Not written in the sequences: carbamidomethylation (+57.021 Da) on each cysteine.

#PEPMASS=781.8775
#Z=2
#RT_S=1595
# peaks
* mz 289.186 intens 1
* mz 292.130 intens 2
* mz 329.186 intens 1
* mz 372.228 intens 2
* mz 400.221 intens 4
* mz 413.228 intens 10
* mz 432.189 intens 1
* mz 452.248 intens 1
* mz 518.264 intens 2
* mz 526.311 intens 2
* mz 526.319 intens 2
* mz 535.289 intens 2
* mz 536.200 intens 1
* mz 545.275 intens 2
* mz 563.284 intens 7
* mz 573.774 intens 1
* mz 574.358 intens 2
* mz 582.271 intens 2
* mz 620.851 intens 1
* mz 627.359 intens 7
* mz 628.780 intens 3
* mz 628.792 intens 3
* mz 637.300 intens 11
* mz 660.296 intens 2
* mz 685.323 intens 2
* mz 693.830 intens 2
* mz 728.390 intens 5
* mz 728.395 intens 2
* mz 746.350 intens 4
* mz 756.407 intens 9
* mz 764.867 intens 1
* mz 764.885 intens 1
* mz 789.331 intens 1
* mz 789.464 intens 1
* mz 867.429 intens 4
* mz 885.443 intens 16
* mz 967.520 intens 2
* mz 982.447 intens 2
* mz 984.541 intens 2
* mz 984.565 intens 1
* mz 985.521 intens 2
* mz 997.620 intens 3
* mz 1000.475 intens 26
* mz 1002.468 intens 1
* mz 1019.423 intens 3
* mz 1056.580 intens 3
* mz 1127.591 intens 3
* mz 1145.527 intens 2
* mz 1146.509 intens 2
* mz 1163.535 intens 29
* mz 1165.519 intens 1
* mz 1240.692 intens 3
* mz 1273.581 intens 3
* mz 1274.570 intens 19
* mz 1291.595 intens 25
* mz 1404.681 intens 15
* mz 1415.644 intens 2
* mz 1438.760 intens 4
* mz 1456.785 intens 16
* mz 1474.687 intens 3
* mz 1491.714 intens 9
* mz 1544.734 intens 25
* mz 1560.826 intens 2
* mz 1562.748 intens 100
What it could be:
* ASIQYDEETLHTR	0.99
Elemental formula: C66H103N19O25; Backbone bonds with an ion: 10 of 12; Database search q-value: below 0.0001; Protein: DNA-directed RNA polymerase subunit alpha (rpoA, A0A3M7LGB1); Location: 242-254; Residues whose order the peaks leave open: H11-R13
Annotated peaks: 413.228 y3 | 526.311 y4 | 627.359 y5 | 756.407 y6 | 885.443 y7 | 1000.475 y8 | 1163.535 y9 | 582.271 y9++ | 1291.595 y10 | 1404.681 y11 | 1491.714 y12 | 400.221 b4 | 563.284 b5 | 867.429 y7-H2O | 1145.527 y9-H2O | 1146.509 y9-NH3 | 1273.581 y10-H2O | 1274.570 y10-NH3 | 637.300 y10-H2O++ | 1474.687 y12-NH3 | 545.275 b5-H2O | 660.296 b6-H2O | 372.228 a4 | 535.289 a5 | 1562.748 parent | 292.130 internal QY | 329.186 internal SIQ | 536.200 internal QYDE

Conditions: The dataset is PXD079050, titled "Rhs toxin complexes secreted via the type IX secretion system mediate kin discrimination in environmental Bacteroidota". The biological material was derived from Chryseobacterium nematophagum. Conditions of this sample: material: culture supernatant (secreted proteins); genotype: wild type; time: overnight culture; extract: TCA precipitation. Proteins were subjected to digestion with trypsin. Instrument: timsTOF HT.